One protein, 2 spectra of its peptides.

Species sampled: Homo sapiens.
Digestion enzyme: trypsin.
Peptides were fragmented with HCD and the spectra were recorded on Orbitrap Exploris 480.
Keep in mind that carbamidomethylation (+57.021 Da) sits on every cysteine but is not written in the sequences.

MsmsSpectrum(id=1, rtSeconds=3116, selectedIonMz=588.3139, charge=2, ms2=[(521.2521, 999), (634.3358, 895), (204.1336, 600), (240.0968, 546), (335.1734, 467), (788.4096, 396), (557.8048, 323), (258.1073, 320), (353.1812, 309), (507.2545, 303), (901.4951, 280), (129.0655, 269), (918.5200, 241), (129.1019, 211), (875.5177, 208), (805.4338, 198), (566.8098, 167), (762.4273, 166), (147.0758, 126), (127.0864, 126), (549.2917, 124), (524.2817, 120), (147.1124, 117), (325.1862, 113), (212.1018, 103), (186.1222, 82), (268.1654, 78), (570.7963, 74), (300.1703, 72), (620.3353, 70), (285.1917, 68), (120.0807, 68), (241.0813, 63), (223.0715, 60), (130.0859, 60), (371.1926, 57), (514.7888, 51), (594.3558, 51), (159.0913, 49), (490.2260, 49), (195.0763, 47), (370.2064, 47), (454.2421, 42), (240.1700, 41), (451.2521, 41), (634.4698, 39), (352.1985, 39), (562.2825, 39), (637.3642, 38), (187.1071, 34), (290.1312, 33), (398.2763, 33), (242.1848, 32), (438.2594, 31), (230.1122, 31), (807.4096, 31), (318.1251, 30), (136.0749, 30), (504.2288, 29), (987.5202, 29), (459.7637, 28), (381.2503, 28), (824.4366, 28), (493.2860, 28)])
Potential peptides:
  EQLK[Carbamyl]IWMGK | 0.90
Explained peaks: 129.1019 = y1-H2O; 130.0859 = y1-NH3; 147.1124 = y1; 159.0913 = imm(W); 186.1222 = y2-H2O; 187.1071 = y2-NH3; 204.1336 = y2; 230.1122 = a2; 240.0968 = b2-H2O; 241.0813 = b2-NH3; 258.1073 = b2; 285.1917 = int(LK[Carbamyl]); 290.1312 = int(WM-CO); 300.1703 = int(IW); 318.1251 = int(WM); 335.1734 = y3; 353.1812 = b3-H2O; 371.1926 = b3; 398.2763 = int(LK[Carbamyl]I); 451.2521 = y7-NH3++; 459.7637 = y7++; 504.2288 = y4-NH3; 521.2521 = y4; 524.2817 = b4-H2O; 634.3358 = y5; 637.3642 = b5-H2O; 788.4096 = y6-NH3; 805.4338 = y6; 901.4951 = y7-NH3; 918.5200 = y7

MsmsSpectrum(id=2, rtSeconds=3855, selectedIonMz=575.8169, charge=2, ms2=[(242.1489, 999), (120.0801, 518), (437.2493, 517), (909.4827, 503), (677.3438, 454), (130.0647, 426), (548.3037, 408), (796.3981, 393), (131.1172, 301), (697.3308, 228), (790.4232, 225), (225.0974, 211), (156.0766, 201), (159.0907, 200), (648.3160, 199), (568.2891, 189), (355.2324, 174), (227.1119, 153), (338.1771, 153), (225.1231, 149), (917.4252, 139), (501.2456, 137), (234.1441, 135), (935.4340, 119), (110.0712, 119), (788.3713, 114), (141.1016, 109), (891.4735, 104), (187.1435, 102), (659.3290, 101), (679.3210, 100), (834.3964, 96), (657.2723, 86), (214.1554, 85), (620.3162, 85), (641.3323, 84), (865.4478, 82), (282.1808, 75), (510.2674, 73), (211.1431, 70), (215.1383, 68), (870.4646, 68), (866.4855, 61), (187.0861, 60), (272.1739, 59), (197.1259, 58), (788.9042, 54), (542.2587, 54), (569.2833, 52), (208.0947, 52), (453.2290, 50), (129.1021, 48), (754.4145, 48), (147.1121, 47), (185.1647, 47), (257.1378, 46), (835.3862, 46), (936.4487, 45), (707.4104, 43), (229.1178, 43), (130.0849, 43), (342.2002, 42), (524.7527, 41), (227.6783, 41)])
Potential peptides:
  LQIVEMPLAH | 0.99
Explained peaks: 110.0712 = imm(H); 156.0766 = y1; 211.1431 = int(PL); 214.1554 = a2; 225.1231 = b2-NH3; 227.1119 = y2; 229.1178 = int(VE); 242.1489 = b2; 282.1808 = int(PLA); 342.2002 = int(IVE); 355.2324 = b3; 437.2493 = y4; 510.2674 = y9-H2O++; 568.2891 = y5; 679.3210 = y6-H2O; 697.3308 = y6; 796.3981 = y7; 891.4735 = y8-H2O; 909.4827 = y8

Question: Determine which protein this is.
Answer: Serpin H1 (SERPINH1, P50454).

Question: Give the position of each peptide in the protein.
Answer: LQIVEMPLAH (253-262), EQLKIWMGK (288-296).

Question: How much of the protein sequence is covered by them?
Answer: Of the 418 residues in the protein, the peptides cover 19, or 5%.